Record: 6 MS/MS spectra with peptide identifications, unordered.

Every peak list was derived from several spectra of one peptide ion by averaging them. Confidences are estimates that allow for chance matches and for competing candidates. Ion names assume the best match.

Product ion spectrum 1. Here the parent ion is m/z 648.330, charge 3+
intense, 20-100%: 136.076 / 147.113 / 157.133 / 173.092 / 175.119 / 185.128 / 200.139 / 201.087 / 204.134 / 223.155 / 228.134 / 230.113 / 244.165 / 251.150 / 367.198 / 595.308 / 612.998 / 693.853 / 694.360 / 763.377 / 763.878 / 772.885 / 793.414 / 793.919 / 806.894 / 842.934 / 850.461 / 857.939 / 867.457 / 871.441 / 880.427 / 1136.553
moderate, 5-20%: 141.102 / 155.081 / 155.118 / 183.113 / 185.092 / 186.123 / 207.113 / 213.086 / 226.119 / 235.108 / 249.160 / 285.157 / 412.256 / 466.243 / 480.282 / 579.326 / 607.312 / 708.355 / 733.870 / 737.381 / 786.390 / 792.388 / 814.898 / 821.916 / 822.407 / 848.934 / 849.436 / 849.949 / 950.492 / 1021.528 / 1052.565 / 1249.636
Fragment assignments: 147.113 is y1 +K | 244.165 is y2 +P | 412.256 is y4 +PA | 867.457 is y8 | 185.128 is b2 +AL | 814.898 is b15^2 | 157.133 is a2
Top candidate: ALFS[+56.0262]GGEETKPTEQPAPK, 90%

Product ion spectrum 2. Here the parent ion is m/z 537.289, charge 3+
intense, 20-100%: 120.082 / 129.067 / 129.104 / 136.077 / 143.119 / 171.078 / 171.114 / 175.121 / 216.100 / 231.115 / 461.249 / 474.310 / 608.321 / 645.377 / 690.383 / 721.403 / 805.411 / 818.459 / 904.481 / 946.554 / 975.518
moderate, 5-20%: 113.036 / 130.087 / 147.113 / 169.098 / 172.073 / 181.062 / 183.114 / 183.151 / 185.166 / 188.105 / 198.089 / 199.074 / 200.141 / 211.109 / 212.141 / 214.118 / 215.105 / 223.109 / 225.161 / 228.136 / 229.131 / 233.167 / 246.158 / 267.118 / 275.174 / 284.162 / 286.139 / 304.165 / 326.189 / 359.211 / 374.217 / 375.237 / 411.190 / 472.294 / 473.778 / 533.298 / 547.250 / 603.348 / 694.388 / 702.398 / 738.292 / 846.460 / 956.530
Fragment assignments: 175.121 is y1 +R | 246.158 is y2 +A | 374.217 is y3 +Q | 461.249 is y4 +S | 608.321 is y5 +F | 721.403 is y6 +I | 818.459 is y7 +P | 946.554 is y8 +K | 473.778 is y8^2 | 216.100 is b2 +TN | 229.131 is y2-NH3 | 198.089 is b2-H2O | 199.074 is b2-NH3 | 188.105 is a2 | 120.082 is imm. F
Top candidate: TNLFM[+57.0215]KPIFSQAR, 98%

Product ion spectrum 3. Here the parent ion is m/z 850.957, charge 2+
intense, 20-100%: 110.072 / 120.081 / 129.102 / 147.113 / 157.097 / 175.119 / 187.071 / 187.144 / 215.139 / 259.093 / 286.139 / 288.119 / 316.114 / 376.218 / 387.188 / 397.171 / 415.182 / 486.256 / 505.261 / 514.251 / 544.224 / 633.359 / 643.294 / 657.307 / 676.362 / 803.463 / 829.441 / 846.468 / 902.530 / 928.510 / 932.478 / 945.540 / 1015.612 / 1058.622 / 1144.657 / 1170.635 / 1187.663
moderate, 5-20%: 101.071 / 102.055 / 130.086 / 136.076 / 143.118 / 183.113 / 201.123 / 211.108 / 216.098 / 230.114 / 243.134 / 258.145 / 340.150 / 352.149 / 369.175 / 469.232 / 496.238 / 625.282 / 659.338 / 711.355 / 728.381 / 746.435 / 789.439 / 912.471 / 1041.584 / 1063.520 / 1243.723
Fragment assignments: 147.113 is y1 +K | 376.218 is y3 +TQ | 505.261 is y4 +E | 676.362 is y5 +K[+43.0058] | 789.439 is y6 +I | 846.468 is y7 +G | 945.540 is y8 +V | 1058.622 is y9 +I | 1187.663 is y10 +E | 157.097 is b2 +VG | 286.139 is b3 +E | 415.182 is b4 +E | 514.251 is b5 +V | 643.294 is b6 +E | 912.471 is b9 +IVG | 130.086 is y1-NH3 | 659.338 is y5-NH3 | 829.441 is y7-NH3 | 928.510 is y8-NH3 | 1041.584 is y9-NH3 | 1170.635 is y10-NH3 | 397.171 is b4-H2O | 496.238 is b5-H2O | 625.282 is b6-H2O | 129.102 is a2 | 258.145 is a3 | 387.188 is a4 | 486.256 is a5 | 187.071 is internal GE | 215.139 is internal EI-CO | 230.114 is internal TQ | 243.134 is internal EI | 259.093 is internal EE | 316.114 is internal GEE | 101.071 is imm. Q | 102.055 is imm. E
Top candidate: VGEEVEIVGIK[+43.0058]ETQK, 99%

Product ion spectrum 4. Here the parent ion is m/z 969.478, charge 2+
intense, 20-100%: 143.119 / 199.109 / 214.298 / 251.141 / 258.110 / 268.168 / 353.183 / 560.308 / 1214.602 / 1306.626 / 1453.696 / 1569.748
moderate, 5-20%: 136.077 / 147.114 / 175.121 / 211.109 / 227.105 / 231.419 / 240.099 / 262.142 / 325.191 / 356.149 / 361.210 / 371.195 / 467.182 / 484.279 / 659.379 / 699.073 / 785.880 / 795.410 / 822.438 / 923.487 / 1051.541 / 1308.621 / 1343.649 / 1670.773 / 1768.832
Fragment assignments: 147.114 is y1 +K | 262.142 is y2 +D | 361.210 is y3 +V | 560.308 is y5 +AQ | 659.379 is y6 +V | 822.438 is y7 +Y | 923.487 is y8 +T | 1051.541 is y9 +Q | 1214.602 is y10 +Y | 1343.649 is y11 +E | 1569.748 is y13 +PE | 1670.773 is y14 +T | 268.168 is b2 +[+57.0215]-LP | 143.119 is a1 | 199.109 is internal PT | 227.105 is internal PE | 356.149 is internal PEE | 136.077 is imm. Y
Top candidate: [+57.0215]-LPTPEEYQTYVAQVDK, 99%

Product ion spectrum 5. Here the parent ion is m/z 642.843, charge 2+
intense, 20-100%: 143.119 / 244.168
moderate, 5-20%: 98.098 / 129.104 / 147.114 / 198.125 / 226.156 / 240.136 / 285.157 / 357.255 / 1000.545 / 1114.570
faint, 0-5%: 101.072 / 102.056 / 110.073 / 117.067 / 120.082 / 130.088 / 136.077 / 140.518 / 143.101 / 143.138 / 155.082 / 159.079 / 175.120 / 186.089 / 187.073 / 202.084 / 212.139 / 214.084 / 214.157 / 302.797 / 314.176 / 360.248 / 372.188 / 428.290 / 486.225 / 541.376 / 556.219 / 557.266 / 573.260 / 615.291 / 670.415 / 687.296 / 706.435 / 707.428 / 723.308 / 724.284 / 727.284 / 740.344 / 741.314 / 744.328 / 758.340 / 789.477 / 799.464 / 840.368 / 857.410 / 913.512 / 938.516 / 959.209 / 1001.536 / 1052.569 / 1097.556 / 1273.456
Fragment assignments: 147.114 is y1 +K | 244.168 is y2 +P | 357.255 is y3 +L | 428.290 is y4 +A | 541.376 is y5 +L | 670.415 is y6 +E | 799.464 is y7 +E | 913.512 is y8 +N | 1000.545 is y9 +S | 1114.570 is y10 +N | 285.157 is b2 +[+57.0215]-IN | 372.188 is b3 +S | 486.225 is b4 +N | 615.291 is b5 +E | 744.328 is b6 +E | 857.410 is b7 +L | 129.104 is y1-H2O | 130.088 is y1-NH3 | 226.156 is y2-H2O | 1097.556 is y10-NH3 | 727.284 is b6-NH3 | 840.368 is b7-NH3 | 143.119 is a1 | 202.084 is internal NS | 314.176 is internal ELA | 102.056 is imm. E | 1001.536 is y9+i
Top candidate: [+57.0215]-INSNEELALPK, 99%

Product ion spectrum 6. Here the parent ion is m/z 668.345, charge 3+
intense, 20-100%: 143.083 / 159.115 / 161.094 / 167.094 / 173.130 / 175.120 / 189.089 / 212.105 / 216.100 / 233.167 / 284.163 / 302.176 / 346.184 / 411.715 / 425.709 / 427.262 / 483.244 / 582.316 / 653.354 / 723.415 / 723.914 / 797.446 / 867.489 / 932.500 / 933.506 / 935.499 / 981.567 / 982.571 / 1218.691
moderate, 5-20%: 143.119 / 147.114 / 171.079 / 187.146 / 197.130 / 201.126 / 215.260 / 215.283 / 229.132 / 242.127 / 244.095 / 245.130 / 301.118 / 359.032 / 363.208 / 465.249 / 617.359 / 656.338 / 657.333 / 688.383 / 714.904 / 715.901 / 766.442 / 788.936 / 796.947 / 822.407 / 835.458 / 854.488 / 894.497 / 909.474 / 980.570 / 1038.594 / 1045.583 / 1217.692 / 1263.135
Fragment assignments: 175.120 is y1 +R | 346.184 is y3 +NG | 483.244 is y4 +H | 242.127 is y4^2 | 582.316 is y5 +V | 653.354 is y6 +A | 766.442 is y7 +I | 867.489 is y8 +T | 980.570 is y9 +L | 189.089 is b2 +ST | 302.176 is b3 +I | 171.079 is b2-H2O | 284.163 is b3-H2O | 161.094 is a2
Top candidate: STIFPN[+45.9877]M[+15.9949]IGLTIAVHNGR, 98%

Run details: The material is from Escherichia coli. Fragmented by HCD.